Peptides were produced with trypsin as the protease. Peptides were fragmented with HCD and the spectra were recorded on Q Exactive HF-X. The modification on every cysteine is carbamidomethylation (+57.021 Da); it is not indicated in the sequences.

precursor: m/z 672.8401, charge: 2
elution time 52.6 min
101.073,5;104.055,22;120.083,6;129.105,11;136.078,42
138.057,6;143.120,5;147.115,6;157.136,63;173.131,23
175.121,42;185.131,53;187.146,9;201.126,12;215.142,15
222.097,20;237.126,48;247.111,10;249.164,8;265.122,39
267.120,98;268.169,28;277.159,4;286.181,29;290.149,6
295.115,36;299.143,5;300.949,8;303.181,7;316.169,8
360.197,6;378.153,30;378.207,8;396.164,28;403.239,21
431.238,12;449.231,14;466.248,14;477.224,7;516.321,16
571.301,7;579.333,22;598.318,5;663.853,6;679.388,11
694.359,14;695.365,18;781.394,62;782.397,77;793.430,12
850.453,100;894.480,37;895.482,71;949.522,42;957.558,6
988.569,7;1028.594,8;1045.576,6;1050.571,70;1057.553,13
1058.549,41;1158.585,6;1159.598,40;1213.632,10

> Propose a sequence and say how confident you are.
MYTVGNYLLDR
Conf.: fairly high
Alternative assignments: none

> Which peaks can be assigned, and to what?
175.12 (y1), 290.15 (y2), 403.24 (y3), 516.32 (y4), 679.39 (y5), 793.43 (y6), 850.45 (y7), 949.52 (y8), 1050.57 (y9), 1213.63 (y10), 295.12 (b2), 396.16 (b3), 598.32 (y10-H2O++), 378.15 (b3-H2O), 477.22 (b4-H2O), 267.12 (a2), 104.06 (imm M), 136.08 (imm Y)
Probable co-eluting peptide: ALTYLSDLYQR (2+, m/z 671.86): 185.13 (b2), 286.18 (b3), 303.18 (y2), 466.25 (y3), 579.33 (y4), 694.36 (y5), 781.39 (y6), 894.48 (y7)